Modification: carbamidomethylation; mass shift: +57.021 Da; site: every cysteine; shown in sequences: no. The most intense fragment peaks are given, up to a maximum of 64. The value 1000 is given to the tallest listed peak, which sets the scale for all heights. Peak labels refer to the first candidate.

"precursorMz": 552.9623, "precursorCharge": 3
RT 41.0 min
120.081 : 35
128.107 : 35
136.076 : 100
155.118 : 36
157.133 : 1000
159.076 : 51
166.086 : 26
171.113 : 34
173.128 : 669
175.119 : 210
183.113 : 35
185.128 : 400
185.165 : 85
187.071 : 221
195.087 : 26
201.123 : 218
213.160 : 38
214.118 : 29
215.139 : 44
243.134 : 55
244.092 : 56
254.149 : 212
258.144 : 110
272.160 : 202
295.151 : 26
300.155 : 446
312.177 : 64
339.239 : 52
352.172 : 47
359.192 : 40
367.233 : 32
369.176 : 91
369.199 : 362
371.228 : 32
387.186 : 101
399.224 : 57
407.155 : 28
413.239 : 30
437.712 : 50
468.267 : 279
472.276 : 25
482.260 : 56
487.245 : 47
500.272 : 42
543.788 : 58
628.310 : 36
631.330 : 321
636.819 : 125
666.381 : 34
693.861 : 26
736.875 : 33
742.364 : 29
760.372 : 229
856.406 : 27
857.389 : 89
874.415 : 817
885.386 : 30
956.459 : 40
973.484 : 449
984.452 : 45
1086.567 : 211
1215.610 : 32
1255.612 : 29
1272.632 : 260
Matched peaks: immonium Y (136.076), a2 (157.133), internal-GE-CO (159.076), internal-IG (171.113), internal-LS-CO (173.128), y1 (175.119), internal-LS-H2O (183.113), b2 (185.128), internal-LV-CO (185.165), internal-GE (187.071), internal-GH (195.087), internal-LS (201.123), internal-LV (213.160), internal-VN (214.118), internal-EL-CO (215.139), internal-EL (243.134), internal-NE (244.092), b3-H2O (254.149), internal-SIG (258.144), b3 (272.160), y2-NH3 (295.151), internal-IGE (300.155), y2 (312.177), y3-NH3 (352.172), b4-H2O (367.233), y3 (369.199), internal-LSIG (371.228), internal-SIGE (387.186), internal-GELV (399.224), internal-NEY (407.155), internal-IGEL (413.239), y7 2+ (437.712), y4 (468.267), y8 2+ (487.245), y9 2+ (543.788), y11-NH3 2+ (628.310), y5 (631.330), y11 2+ (636.819), b7-H2O (666.381), y13 2+ (736.875), y6-H2O (742.364), y6 (760.372), y7-H2O (856.406), y7-NH3 (857.389), y7 (874.415), y8-NH3 (956.459), y8 (973.484), y9 (1086.567), y10 (1215.610), y11-NH3 (1255.612), y11 (1272.632)
Suggested sequence: ALSIGELVNEYVGHR
Conf.: very strong, 99%
PTMs: none | Molecular formula: C73H117N21O23 | Error: +1.2 ppm | Matched intensity: 94% | Backbone bonds with an ion: 13 of 14 | Taxon: Coprothermobacter proteolyticus | Residues the ladder does not order: A1-L2

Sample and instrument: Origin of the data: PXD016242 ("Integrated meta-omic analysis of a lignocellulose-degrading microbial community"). The sample: organism: SEM1b microbial consortium (Ruminiclostridium thermocellum, Coprothermobacter proteolyticus, Methanothermobacter thermautotrophicus and others); material: cells from culture; medium: spruce cellulose medium; time: 13 h. Proteins were proteolysed with trypsin. Spectra were recorded on Q Exactive using HCD fragmentation.